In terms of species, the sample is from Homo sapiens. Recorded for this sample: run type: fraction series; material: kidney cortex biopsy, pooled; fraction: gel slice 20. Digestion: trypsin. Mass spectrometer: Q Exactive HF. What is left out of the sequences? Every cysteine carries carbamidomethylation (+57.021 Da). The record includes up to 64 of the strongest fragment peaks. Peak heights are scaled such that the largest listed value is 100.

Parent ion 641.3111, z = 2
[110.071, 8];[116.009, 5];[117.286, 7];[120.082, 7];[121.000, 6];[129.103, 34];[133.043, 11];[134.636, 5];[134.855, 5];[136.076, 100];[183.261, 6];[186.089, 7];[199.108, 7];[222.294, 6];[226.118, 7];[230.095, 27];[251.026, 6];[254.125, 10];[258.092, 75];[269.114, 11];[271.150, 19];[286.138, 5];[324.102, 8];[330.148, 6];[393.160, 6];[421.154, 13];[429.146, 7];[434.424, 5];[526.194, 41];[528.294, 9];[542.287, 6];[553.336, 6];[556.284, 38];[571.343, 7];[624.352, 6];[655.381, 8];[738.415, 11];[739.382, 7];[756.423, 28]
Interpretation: GQKDLLTPCYS [99%]
Modifications: only the fixed ones
Molecular formula: C55H88N14O19S
Calculated monoisotopic mass: 1280.6071 Da
Precursor mass error: +0.4 ppm
Bond coverage: 6 of 10
Source protein: Beta-hexosaminidase subunit beta (HEXB, P07686)
Location: 301-311
Species: Homo sapiens
Stretches of unproven order: G1-Q2, K3-L5, Y10-S11
Annotated peaks: 269.114 (y2) | 429.146 (y3) | 526.194 (y4) | 186.089 (b2) | 542.287 (b5) | 655.381 (b6) | 756.423 (b7) | 738.415 (b7-18) | 421.154 (internal-PCY) | 133.043 (immonium C(cam)) | 136.076 (immonium Y)